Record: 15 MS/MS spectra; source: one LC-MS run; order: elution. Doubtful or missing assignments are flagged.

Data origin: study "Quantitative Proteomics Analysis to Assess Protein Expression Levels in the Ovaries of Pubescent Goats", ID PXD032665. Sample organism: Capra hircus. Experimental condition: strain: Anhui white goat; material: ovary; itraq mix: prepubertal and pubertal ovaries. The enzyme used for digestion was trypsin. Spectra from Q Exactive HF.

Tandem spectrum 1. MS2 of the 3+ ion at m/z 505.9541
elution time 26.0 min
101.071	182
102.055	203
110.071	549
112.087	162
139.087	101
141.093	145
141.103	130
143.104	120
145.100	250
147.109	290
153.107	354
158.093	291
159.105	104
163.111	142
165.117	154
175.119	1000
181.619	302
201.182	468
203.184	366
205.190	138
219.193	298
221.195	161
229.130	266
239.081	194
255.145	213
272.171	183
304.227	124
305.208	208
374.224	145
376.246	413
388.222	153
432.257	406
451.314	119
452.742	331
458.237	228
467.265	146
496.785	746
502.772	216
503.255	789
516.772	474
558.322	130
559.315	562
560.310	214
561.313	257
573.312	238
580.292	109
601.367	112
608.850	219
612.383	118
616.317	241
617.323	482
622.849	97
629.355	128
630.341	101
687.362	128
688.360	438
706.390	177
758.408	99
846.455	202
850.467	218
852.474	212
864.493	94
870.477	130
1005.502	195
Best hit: (itraq8)-RGAE(cam)EQLVPR, probability 60%; or something unlisted, probability 40%
Observed mass: 1514.840 Da
Peak annotations: {"175.119": "y1", "272.171": "y2", "612.383": "y5", "388.222": "b4 2+", "452.742": "b5 2+", "516.772": "b6 2+", "573.312": "b7 2+", "622.849": "b8 2+", "158.093": "y1-NH3", "255.145": "y2-NH3", "758.408": "b4-NH3", "101.071": "Q immonium", "102.055": "E immonium", "112.087": "R-NH3 immonium"}

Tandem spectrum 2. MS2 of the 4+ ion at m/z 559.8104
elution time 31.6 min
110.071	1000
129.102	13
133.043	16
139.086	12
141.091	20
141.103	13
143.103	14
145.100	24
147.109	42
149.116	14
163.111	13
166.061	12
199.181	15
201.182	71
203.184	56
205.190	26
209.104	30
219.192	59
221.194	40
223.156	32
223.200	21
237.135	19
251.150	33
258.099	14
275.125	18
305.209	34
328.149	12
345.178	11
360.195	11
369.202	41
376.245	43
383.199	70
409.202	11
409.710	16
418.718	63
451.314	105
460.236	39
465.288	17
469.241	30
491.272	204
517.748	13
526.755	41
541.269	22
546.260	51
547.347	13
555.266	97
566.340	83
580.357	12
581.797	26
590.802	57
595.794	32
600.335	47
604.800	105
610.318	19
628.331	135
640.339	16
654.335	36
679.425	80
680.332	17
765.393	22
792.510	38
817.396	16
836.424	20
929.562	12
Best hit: (itraq8)-ADHHATN(deam)GVVHLIDK(itraq8), probability 98%
Molecular formula: C84[13C]14H158N28[15N]2O29; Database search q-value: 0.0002; Observed mass: 2235.212 Da; Order not fixed by the main ion series: none
Peak annotations: {"451.314": "y1", "566.340": "y2", "679.425": "y3", "792.510": "y4", "929.562": "y5", "465.288": "y5 2+", "376.245": "b1", "491.272": "b2", "628.331": "b3", "765.393": "b4", "383.199": "b4 2+", "836.424": "b5", "418.718": "b5 2+", "469.241": "b6 2+", "526.755": "b7 2+", "555.266": "b8 2+", "604.800": "b9 2+", "654.335": "b10 2+", "610.318": "b3-H2O", "409.710": "b5-H2O 2+", "460.236": "b6-H2O 2+", "517.748": "b7-H2O 2+", "546.260": "b8-H2O 2+", "595.794": "b9-H2O 2+", "600.335": "a3", "209.104": "internal HA", "223.156": "internal HL-CO", "237.135": "internal VH", "251.150": "internal HL", "275.125": "internal HH", "110.071": "H immonium", "305.209": "whole tag"}

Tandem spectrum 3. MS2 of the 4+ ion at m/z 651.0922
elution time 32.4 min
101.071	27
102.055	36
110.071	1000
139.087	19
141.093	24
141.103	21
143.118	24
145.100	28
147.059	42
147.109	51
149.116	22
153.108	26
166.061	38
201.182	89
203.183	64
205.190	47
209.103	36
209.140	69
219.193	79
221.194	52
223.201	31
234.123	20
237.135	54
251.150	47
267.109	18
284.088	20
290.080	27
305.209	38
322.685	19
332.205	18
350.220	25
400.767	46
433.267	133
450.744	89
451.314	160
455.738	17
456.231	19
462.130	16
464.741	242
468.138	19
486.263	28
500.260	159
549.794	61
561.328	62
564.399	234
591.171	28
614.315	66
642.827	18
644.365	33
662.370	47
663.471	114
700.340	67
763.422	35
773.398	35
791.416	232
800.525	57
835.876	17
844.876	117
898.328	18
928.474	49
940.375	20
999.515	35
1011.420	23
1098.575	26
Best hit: (itraq8)-QQTEHAVEGDC(pam)DIHVLK(itraq8), probability 70%; or something unlisted, probability 30%
Observed mass: 2600.340 Da
Peak annotations: {"451.314": "y1", "564.399": "y2", "663.471": "y3", "800.525": "y4", "400.767": "y4 2+", "305.209": "y5 3+", "433.267": "b1", "561.328": "b2", "662.370": "b3", "791.416": "b4", "928.474": "b5", "464.741": "b5 2+", "999.515": "b6", "500.260": "b6 2+", "1098.575": "b7", "549.794": "b7 2+", "614.315": "b8 2+", "642.827": "b9 2+", "700.340": "b10 2+", "844.876": "b12 2+", "644.365": "b3-H2O", "773.398": "b4-H2O", "455.738": "b5-H2O 2+", "456.231": "b5-NH3 2+", "835.876": "b12-H2O 2+", "763.422": "a4", "209.103": "internal HA", "209.140": "internal HV-CO", "237.135": "internal HV", "251.150": "internal IH", "267.109": "internal EH", "290.080": "internal DC(pam)", "350.220": "internal IHV", "462.130": "internal GDC(pam)D", "101.071": "Q immonium", "102.055": "E immonium", "110.071": "H immonium"}

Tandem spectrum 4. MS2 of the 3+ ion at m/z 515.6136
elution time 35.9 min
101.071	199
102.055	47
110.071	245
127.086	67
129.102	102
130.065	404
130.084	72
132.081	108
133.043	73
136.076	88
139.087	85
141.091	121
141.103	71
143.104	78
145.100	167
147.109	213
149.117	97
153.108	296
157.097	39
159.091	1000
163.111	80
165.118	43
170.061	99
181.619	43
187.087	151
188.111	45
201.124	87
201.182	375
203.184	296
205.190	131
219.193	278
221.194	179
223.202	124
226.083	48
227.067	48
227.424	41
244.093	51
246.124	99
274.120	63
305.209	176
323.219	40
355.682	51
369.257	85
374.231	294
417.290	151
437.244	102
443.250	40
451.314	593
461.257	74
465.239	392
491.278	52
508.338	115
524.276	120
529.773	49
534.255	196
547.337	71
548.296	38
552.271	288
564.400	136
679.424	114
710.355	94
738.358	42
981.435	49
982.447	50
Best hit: (itraq8)-C(cam)SWQDLK(itraq8), probability 90%
Molecular formula: C54[13C]14H109N17[15N]2O19S; Observed mass: 1543.819 Da; Order not fixed by the main ion series: W3-Q4
Peak annotations: {"451.314": "y1", "564.400": "y2", "679.424": "y3", "465.239": "b1", "552.271": "b2", "981.435": "b5", "437.244": "a1", "524.276": "a2", "710.355": "a3", "101.071": "Q immonium", "133.043": "C(cam) immonium", "159.091": "W immonium", "305.209": "whole tag", "982.447": "b5 isotope"}

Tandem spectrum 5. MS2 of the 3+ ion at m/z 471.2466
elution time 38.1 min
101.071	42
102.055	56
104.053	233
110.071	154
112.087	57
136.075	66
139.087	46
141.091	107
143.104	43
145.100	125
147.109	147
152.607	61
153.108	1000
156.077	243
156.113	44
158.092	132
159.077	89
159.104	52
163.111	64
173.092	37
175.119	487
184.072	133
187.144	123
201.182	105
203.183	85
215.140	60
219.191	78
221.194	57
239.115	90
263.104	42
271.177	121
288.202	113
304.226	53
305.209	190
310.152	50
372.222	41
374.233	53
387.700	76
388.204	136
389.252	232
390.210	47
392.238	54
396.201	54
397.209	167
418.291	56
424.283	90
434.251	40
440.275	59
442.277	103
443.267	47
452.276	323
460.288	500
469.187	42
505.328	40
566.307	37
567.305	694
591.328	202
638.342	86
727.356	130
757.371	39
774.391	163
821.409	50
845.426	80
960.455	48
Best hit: (itraq8)-FDAGS(-h2o)GMATIR, probability 85%; or something unlisted, probability 15%
Molecular formula: C54[13C]7H98N17[15N]O18S; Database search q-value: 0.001; Observed mass: 1410.718 Da; Order not fixed by the main ion series: G4-G6
Peak annotations: {"175.119": "y1", "288.202": "y2", "389.252": "y3", "460.288": "y4", "591.328": "y5", "774.391": "y8", "387.700": "y8 2+", "845.426": "y9", "960.455": "y10", "452.276": "b1", "567.305": "b2", "638.342": "b3", "821.409": "b6", "158.092": "y1-NH3", "271.177": "y2-NH3", "372.222": "y3-NH3", "442.277": "y4-H2O", "757.371": "y8-NH3", "424.283": "a1", "173.092": "internal AT", "184.072": "internal GS(-h2o)G", "187.144": "internal TI-CO", "215.140": "internal TI", "104.053": "M immonium", "112.087": "R-NH3 immonium"}

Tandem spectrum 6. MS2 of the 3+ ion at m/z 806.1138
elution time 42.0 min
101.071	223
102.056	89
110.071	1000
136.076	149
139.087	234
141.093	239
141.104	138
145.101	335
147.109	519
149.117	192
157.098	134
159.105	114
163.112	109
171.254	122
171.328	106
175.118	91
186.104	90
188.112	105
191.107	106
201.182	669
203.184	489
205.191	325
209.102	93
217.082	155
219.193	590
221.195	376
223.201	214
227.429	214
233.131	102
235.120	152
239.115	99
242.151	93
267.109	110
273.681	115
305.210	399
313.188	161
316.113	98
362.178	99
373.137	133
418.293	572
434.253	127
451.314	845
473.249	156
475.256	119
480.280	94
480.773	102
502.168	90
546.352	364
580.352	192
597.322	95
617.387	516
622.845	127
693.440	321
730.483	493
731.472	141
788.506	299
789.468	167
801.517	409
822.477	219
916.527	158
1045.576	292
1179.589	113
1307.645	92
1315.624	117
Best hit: (itraq8)-LQALAN(deam)EQAAAAHELEK(itraq8), probability 90%
Molecular formula: C91[13C]14H174N28[15N]2O34; Observed mass: 2415.320 Da; Order not fixed by the main ion series: Q8-A12
Peak annotations: {"451.314": "y1", "580.352": "y2", "693.440": "y3", "822.477": "y4", "480.280": "y5 2+", "418.293": "b1", "546.352": "b2", "617.387": "b3", "730.483": "b4", "801.517": "b5", "916.527": "b6", "1045.576": "b7", "316.113": "internal AN(deam)E", "101.071": "Q immonium", "102.056": "E immonium", "110.071": "H immonium", "305.210": "whole tag"}

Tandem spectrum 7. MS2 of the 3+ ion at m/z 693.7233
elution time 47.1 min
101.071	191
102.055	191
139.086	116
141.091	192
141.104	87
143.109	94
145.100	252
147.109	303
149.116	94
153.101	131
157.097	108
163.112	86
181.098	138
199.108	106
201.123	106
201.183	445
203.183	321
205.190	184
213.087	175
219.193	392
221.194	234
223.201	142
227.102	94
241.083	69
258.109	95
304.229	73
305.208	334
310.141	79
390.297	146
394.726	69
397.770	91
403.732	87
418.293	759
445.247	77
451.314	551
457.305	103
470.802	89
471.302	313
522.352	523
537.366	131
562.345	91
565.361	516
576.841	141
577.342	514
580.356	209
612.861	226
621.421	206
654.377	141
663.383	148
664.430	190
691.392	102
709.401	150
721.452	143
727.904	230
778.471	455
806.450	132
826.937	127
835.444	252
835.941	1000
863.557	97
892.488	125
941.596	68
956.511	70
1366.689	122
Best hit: (itraq8)-IFVGGLSPDT(-h2o)PEEK(itraq8), probability 75%; or (itraq8)-IFVGGLS(-h2o)PDTPEEK(itraq8), probability 10%; or (itraq8)-IFVGGLSPD(-h2o)TPEEK(itraq8), probability 5%
The fragments leave the site open.
Observed mass: 2078.148 Da
Peak annotations for the leading candidate: {"451.314": "y1", "580.356": "y2", "709.401": "y3", "806.450": "y4", "403.732": "y4 2+", "445.247": "y5 2+", "418.293": "b1", "565.361": "b2", "664.430": "b3", "721.452": "b4", "778.471": "b5", "562.345": "y2-H2O", "691.392": "y3-H2O", "394.726": "y4-H2O 2+", "390.297": "a1", "537.366": "a2", "102.055": "E immonium", "305.208": "whole tag"}

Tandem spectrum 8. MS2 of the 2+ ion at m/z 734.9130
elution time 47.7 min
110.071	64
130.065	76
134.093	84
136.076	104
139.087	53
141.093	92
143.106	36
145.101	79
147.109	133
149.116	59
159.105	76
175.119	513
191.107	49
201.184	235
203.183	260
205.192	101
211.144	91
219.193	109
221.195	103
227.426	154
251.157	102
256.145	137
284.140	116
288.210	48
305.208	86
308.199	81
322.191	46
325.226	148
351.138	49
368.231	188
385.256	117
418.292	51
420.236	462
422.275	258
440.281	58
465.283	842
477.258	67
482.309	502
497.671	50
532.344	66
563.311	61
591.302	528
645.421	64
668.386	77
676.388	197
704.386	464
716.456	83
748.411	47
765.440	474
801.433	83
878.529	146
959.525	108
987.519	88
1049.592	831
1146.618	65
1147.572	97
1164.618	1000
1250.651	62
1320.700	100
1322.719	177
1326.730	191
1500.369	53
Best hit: (itraq8)-N(deam)GNLPWPPLR, probability 99%
Molecular formula: C61[13C]7H105N18[15N]O17; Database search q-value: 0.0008; Observed mass: 1467.811 Da; Order not fixed by the main ion series: P8-L9
Peak annotations: {"175.119": "y1", "385.256": "y3", "482.309": "y4", "668.386": "y5", "765.440": "y6", "878.529": "y7", "1049.592": "y9", "420.236": "b1", "477.258": "b2", "591.302": "b3", "704.386": "b4", "801.433": "b5", "987.519": "b6", "368.231": "y3-NH3", "465.283": "y4-NH3", "748.411": "y6-NH3", "563.311": "a3", "676.388": "a4", "959.525": "a6", "211.144": "internal LP", "256.145": "internal PW-CO", "284.140": "internal PW", "308.199": "internal PPL"}

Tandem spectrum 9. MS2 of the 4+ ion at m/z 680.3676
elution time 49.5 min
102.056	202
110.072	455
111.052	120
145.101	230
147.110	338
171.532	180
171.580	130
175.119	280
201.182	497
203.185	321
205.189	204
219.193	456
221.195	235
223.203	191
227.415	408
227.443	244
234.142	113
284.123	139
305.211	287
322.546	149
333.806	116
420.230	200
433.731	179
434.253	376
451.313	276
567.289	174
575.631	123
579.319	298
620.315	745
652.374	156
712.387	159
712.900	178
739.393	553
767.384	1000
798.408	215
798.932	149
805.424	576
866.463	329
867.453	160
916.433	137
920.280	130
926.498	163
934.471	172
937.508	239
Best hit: (itraq8)-EEGFVAALGDGK(itraq8)EPEGIFSR selected as M+2, probability 99%
Molecular formula: C107[13C]14H190N30[15N]2O38; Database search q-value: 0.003; Observed mass: 2717.441 Da (M+2 peak); Order not fixed by the main ion series: E2-G3, A7-L8, G9-D10, G11-K12, P14-E15, G16-S19
Peak annotations: {"175.119": "y1", "579.319": "y5", "805.424": "y7", "934.471": "y8", "712.387": "y10 2+", "798.408": "y12 2+", "434.253": "b1", "620.315": "b3", "767.384": "b4", "866.463": "b5", "937.508": "b6", "739.393": "a4", "284.123": "internal PEG", "102.056": "E immonium", "305.211": "whole tag"}

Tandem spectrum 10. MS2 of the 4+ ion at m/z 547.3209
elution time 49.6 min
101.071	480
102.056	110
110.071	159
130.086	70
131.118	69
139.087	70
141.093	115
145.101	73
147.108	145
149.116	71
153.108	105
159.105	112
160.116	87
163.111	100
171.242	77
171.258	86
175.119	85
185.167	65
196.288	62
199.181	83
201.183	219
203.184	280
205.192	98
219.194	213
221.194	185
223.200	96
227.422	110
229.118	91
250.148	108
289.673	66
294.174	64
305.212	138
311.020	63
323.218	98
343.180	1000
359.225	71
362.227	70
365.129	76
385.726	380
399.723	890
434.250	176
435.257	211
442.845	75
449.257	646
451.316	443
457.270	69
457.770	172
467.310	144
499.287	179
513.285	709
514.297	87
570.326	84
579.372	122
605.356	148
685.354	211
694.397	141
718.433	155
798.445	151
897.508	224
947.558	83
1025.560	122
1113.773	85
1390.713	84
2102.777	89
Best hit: (itraq8)-GHADIVQLLLQN(deam)GAK(itraq8), probability 90%
Molecular formula: C83[13C]14H164N26[15N]2O28; Observed mass: 2185.254 Da; Order not fixed by the main ion series: L8-Q11, G13-A14
Peak annotations: {"451.316": "y1", "579.372": "y3", "694.397": "y4", "362.227": "b1", "499.287": "b2", "250.148": "b2 2+", "570.326": "b3", "685.354": "b4", "343.180": "b4 2+", "798.445": "b5", "399.723": "b5 2+", "897.508": "b6", "449.257": "b6 2+", "1025.560": "b7", "513.285": "b7 2+", "229.118": "internal DI", "101.071": "Q immonium", "110.071": "H immonium", "305.212": "whole tag"}

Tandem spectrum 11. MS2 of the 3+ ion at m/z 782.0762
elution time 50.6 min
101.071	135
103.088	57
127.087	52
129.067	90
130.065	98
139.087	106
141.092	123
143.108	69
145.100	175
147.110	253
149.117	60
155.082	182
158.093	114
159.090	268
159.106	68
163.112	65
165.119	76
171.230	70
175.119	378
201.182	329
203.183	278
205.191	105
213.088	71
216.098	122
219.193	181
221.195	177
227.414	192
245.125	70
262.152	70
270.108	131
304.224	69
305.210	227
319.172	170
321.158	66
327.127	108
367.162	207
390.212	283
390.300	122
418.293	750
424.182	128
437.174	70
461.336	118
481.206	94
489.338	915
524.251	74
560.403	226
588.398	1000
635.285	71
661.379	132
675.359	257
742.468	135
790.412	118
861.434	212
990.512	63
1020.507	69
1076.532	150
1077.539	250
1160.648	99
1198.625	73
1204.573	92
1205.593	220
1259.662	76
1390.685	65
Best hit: (itraq8)-LAVPGPDGGAGASQWWVAGSR selected as M+1, probability 99%
Molecular formula: C98[13C]7H159N30[15N]O30; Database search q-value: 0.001; Observed mass: 2343.207 Da (M+1 peak); Order not fixed by the main ion series: P4-G5, P6-A10, G11-A12, S13-Q14, W16-V17
Peak annotations: {"175.119": "y1", "262.152": "y2", "319.172": "y3", "390.212": "y4", "675.359": "y6", "861.434": "y7", "1076.532": "y9", "1204.573": "y11", "418.293": "b1", "489.338": "b2", "588.398": "b3", "742.468": "b5", "158.093": "y1-NH3", "245.125": "y2-NH3", "390.300": "a1", "461.336": "a2", "560.403": "a3", "127.087": "internal PG-CO", "129.067": "internal GA", "155.082": "internal PG", "213.088": "internal PD", "216.098": "internal SQ", "270.108": "internal GPD", "327.127": "internal GPDG", "367.162": "internal PGPD", "424.182": "internal PGPDG", "481.206": "internal PGPDGG", "101.071": "Q immonium", "159.090": "W immonium", "305.210": "whole tag", "1077.539": "y9 isotope"}

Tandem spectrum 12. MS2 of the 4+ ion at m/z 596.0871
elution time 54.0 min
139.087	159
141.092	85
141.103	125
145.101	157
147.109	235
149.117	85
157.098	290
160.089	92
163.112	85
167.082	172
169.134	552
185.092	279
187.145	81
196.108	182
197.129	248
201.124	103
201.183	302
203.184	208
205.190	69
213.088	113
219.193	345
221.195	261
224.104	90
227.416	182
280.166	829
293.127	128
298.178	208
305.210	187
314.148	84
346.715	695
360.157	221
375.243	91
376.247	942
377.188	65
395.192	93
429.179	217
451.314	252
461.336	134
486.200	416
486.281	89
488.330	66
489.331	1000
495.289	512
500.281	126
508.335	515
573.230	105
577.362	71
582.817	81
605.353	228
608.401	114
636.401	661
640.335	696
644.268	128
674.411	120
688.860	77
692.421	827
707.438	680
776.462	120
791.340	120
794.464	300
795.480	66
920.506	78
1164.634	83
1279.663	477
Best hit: (itraq8)-AIFASGS(-h2o)PFDPVTLPSGK(itraq8), probability 70%; or (itraq8)-AIFASGSPFD(-h2o)PVTLPSGK(itraq8), probability 5%; or (itraq8)-AIFAS(-h2o)GSPFDPVTLPSGK(itraq8), probability 5%; or something unlisted, probability 20%
The fragments leave the site open.
Observed mass: 2380.319 Da
Peak annotations for the leading candidate: {"451.314": "y1", "508.335": "y2", "692.421": "y4", "346.715": "y4 2+", "376.247": "b1", "489.331": "b2", "636.401": "b3", "707.438": "b4", "794.464": "b5", "920.506": "b7", "1164.634": "b9", "1279.663": "b10", "577.362": "y3-H2O", "674.411": "y4-H2O", "776.462": "b5-H2O", "461.336": "a2", "608.401": "a3", "139.087": "internal S(-h2o)P-CO", "157.098": "internal PS-CO", "167.082": "internal S(-h2o)P", "169.134": "internal PV-CO", "185.092": "internal PS", "197.129": "internal PV", "201.124": "internal VT", "213.088": "internal DP", "224.104": "internal GS(-h2o)P", "314.148": "internal S(-h2o)PF", "305.210": "whole tag"}

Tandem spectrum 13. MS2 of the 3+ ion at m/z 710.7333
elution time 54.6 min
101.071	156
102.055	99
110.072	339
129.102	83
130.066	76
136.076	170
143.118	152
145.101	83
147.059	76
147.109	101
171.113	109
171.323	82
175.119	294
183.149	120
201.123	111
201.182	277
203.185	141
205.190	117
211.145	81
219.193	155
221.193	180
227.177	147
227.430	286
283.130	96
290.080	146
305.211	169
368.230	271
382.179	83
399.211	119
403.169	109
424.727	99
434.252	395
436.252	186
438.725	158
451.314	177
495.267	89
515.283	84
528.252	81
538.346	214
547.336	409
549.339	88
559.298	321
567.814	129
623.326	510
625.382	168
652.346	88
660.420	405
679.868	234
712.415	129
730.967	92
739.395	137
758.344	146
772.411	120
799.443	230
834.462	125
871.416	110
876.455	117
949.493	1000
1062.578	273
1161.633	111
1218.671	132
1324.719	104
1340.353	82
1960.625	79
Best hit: (itraq8)-ELLC(pam)DLVGISSSSK(itraq8), probability 90%
Molecular formula: C78[13C]14H160N22[15N]2O30S; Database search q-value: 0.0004; Observed mass: 2129.178 Da; Order not fixed by the main ion series: none
Peak annotations: {"451.314": "y1", "538.346": "y2", "625.382": "y3", "712.415": "y4", "799.443": "y5", "434.252": "b1", "547.336": "b2", "660.420": "b3", "834.462": "b4", "949.493": "b5", "1062.578": "b6", "1161.633": "b7", "1218.671": "b8", "102.055": "E immonium", "305.211": "whole tag"}

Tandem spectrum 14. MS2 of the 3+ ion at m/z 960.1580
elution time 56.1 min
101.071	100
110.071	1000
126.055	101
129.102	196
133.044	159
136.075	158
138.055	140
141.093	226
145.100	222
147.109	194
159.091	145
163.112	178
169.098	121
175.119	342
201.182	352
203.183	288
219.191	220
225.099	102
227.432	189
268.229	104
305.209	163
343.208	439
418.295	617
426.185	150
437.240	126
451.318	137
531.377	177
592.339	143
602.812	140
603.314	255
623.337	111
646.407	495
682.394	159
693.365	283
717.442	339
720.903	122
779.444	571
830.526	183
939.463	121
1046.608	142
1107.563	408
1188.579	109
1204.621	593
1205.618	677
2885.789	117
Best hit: (itraq8)-LIDALESHSDTWPPAC(cam)PPLEPAR selected as M+2, probability 99%
Molecular formula: C121[13C]7H198N33[15N]O39S; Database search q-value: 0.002; Observed mass: 2877.452 Da (M+2 peak); Order not fixed by the main ion series: E6-S7, S9-D10, T11-W12, P14-A15, P18-E20, P21-A22
Peak annotations: {"175.119": "y1", "343.208": "y3", "682.394": "y6", "779.444": "y7", "939.463": "y8", "1107.563": "y10", "1204.621": "y11", "602.812": "y11 2+", "418.295": "b1", "531.377": "b2", "646.407": "b3", "717.442": "b4", "830.526": "b5", "1046.608": "b7", "592.339": "b8 2+", "693.365": "b10 2+", "169.098": "internal PA", "225.099": "internal SH", "437.240": "internal PPLE", "110.071": "H immonium", "133.044": "C(cam) immonium", "159.091": "W immonium", "603.314": "y11 2+ isotope", "1205.618": "y11 isotope"}

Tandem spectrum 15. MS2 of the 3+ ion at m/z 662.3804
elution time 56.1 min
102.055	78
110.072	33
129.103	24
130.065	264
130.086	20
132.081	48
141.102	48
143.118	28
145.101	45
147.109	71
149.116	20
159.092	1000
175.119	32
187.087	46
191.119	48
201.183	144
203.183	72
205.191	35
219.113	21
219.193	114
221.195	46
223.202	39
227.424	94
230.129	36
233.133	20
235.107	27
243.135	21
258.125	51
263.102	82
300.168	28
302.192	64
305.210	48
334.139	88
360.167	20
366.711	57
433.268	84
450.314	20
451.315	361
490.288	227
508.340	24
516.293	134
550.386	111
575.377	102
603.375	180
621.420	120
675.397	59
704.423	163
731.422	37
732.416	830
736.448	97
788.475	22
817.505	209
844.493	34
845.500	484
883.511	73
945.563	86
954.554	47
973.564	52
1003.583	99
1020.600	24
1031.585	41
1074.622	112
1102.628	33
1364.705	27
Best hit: not identified
Observed mass: 1984.119 Da